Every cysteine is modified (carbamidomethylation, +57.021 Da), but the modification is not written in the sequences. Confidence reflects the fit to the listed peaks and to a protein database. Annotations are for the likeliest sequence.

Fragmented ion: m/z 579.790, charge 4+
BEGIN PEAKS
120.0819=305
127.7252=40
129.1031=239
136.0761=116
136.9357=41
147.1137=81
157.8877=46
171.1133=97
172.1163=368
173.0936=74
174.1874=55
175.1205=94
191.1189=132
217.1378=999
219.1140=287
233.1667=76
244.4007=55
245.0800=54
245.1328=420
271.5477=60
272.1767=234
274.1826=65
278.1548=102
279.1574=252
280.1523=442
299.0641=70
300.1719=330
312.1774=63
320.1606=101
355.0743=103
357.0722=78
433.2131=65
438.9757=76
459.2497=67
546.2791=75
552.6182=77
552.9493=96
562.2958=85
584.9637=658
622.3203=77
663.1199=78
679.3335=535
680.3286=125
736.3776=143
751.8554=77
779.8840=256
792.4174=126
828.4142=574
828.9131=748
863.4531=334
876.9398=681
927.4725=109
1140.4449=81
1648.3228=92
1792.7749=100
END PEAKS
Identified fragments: 175.1205 -> y1+ +R, 312.1774 -> y2+ +H, 459.2497 -> y3+ +F, 622.3203 -> y4+ +Y, 679.3335 -> y5+ +G, 792.4174 -> y6+ +L, 863.4531 -> y7+ +A, 736.3776 -> y12++, 779.8840 -> y13++ +S, 828.4142 -> y14++ +P, 552.6182 -> y14+++, 876.9398 -> y15++ +P, 584.9637 -> y15+++, 927.4725 -> y16++ +T, 245.1328 -> b2+ +ML, 546.2791 -> b5-H2O+, 217.1378 -> a2+, 171.1133 -> int. LG, 173.0936 -> int. AT, 191.1189 -> int. FA-CO, 219.1140 -> int. FA, 320.1606 -> int. FAT, 120.0819 -> Imm-F, 136.0761 -> Imm-Y, 552.9493 -> y14+++ 13C, 828.9131 -> y14++ 13C
Interpretation: MLFATPPSSTYEKALGYFHR
Conf.: highly likely, 90%
Intensity explained: 67%
Protein match: Regulator of microtubule dynamics protein 1 (RMDN1, Q96DB5)
Location: 231-250
Measured neutral mass: 2315.131 Da
Order not shown by the fragments: M1-L2, F3-A4, S9-K13

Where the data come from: Sample from Homo sapiens. Digest: trypsin. Precursor fragmentation: HCD.